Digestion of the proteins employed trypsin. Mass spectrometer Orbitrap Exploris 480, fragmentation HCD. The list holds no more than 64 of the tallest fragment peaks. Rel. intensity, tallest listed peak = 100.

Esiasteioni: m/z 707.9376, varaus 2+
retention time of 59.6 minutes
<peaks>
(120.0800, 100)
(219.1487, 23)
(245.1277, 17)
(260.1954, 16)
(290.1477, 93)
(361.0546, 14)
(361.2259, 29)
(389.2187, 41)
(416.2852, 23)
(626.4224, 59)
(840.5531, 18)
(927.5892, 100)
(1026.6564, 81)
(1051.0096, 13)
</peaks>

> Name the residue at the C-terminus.
Lysine, symbol K.

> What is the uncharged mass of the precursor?
1413.861 Da, i.e. (m/z − 1.00728) × 2.

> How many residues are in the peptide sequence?
Peptide length = 14 residues.

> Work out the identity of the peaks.
260.1954 is y2; 416.2852 is y4; 626.4224 is y6; 840.5531 is y8; 927.5892 is y9; 1026.6564 is y10; 290.1477 is b3; 389.2187 is b4; 120.0800 is imm F

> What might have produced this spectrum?
AAFVVSTLPIGVLK
Probability correct: 0.99

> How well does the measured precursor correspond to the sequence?
The deviation from the calculated m/z of 707.9370 is +0.8 ppm.